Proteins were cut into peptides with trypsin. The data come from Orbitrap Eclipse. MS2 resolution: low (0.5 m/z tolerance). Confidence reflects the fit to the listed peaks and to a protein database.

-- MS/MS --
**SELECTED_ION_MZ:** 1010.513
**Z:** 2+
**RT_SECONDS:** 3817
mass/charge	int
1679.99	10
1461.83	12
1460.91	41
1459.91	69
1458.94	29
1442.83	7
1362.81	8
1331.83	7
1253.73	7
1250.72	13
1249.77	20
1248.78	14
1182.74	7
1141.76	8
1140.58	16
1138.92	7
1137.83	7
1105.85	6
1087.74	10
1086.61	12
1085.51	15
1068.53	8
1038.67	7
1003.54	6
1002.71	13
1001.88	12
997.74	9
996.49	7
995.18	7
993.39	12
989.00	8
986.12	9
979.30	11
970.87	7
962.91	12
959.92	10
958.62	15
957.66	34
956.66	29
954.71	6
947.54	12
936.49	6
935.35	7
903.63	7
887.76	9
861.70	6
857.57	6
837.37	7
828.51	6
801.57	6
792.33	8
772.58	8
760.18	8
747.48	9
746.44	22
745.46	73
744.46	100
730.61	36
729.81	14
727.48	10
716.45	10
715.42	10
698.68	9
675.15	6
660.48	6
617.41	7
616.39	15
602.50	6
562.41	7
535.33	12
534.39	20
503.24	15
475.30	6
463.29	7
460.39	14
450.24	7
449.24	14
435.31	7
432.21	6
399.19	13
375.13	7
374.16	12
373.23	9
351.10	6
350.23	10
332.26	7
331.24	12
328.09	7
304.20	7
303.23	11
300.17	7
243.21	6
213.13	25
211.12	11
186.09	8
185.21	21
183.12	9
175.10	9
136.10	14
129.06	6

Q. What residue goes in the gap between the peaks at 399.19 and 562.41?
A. The spacing comes out at 163.22. That corresponds to tyrosine (Y), residue mass 163.06.

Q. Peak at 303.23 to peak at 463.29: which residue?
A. For a gap of 160.06, the match is cysteine (C) with carbamidomethylation, with residue mass 160.03.

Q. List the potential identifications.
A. VIEGYPLYEPDPALC(+57.02)RK [high, 99%]

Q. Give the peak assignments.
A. 744.46 is y6; 956.66 is y8; 1458.94 is y12; 213.13 is b2; 185.21 is a2; 534.39 is a5 or y9-H2O++; 1085.51 is y9; 1248.78 is y10; 136.10 is immonium Y; 399.19 is b4; 1001.88 is prec-H2O++; 1086.61 is y9 iso1; 303.23 is y2; 727.48 is y6-NH3; 772.58 is b7; 1068.53 is y9-NH3; 935.35 is b8; 562.41 is b5; 463.29 is y3; 129.06 is y1-H2O

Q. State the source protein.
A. Uncharacterized protein (TGME49_235340, S8EWI7), residues 471 to 487.

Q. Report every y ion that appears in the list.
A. y2, y3, y6, y8, y9, y10 and y12.

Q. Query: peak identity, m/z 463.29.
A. m/z 463.29 = y3; the last 3 residues (CRK), charge 1+.